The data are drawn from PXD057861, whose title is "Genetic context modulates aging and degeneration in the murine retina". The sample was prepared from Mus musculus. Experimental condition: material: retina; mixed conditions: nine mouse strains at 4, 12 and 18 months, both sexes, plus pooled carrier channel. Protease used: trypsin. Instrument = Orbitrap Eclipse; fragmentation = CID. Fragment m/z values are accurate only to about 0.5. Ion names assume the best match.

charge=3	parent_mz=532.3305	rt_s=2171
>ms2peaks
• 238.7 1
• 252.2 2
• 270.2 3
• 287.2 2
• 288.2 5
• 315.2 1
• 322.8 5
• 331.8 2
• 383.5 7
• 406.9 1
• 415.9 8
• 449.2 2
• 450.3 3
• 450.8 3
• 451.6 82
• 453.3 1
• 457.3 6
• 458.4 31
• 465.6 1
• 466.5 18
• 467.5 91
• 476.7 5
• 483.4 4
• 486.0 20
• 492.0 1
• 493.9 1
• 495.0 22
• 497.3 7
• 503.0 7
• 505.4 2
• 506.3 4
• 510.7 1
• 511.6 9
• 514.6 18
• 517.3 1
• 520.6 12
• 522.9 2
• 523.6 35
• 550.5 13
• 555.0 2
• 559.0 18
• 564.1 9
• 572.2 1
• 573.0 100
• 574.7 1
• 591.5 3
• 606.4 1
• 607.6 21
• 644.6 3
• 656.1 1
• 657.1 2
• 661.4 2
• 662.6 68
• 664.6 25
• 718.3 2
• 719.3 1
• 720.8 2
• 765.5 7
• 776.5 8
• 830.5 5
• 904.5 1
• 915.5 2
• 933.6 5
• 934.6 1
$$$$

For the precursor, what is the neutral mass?
The calculation (m/z − 1.00728) × 3 returns 1593.970 Da.

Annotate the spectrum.
| m/z | ion |
|---|---|
| 451.6 | y1 |
| 550.5 | y2 |
| 664.6 | y3 |
| 933.6 | y5 |
| 467.5 | y5++ |
| 662.6 | b3 |
| 466.5 | b5++ |
| 523.6 | b6++ |
| 573.0 | b7++ |
| 644.6 | b3-H2O |
| 514.6 | b6-H2O++ |
| 564.1 | b7-H2O++ |
| 934.6 | y5 isotope |

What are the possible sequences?
(tmtpro)-DELIRNVK(tmtpro)
Estimated probability: 0.85
Next best: anything else - 0.15